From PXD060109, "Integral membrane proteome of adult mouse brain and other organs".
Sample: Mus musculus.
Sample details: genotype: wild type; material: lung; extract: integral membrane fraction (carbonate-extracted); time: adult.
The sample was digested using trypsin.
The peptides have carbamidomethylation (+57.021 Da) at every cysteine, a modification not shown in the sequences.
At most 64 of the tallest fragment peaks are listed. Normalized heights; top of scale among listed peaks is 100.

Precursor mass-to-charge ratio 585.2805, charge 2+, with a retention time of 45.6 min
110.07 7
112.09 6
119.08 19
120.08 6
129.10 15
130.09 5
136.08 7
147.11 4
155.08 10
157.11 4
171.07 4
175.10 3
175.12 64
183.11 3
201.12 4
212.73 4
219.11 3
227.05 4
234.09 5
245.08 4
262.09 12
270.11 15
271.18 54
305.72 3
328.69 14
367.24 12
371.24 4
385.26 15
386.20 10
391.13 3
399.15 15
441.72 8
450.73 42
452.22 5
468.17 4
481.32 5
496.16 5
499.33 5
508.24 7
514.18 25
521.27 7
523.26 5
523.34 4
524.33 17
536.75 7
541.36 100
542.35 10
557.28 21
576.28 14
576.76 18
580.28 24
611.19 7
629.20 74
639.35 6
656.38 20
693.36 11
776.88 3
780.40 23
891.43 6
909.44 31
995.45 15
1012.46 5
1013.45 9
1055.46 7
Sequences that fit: {"PGDEDDPLRR": "confident"}
Mods: none
Calculated mass: 1168.5473 Da
Precursor mass error: -0.7 ppm
Matched intensity: 59%
Cleavages seen: 7 of 9
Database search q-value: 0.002
From protein: Band 3 anion transport protein (Slc4a1, P04919)
Precursor neutral mass: 1168.546 Da
Order not shown by the fragments: P7-R9
What each peak is: 112.09 R-NH3 immonium, 155.08 b2, 157.11 y1-H2O, 175.12 y1, 245.08 int(DE), 270.11 b3, 328.69 y5++, 367.24 int(PLR), 386.20 y6++, 399.15 b4, 441.72 y7-H2O++, 450.73 y7++, 496.16 b5-H2O, 508.24 y8++, 514.18 b5, 523.34 y4-H2O, 524.33 y4-NH3, 536.75 y9++, 541.36 y4, 576.28 p-H2O++, 576.76 p-NH3++, 611.19 b6-H2O, 629.20 b6, 639.35 y5-NH3, 656.38 y5, 995.45 b9, 1055.46 y9-NH3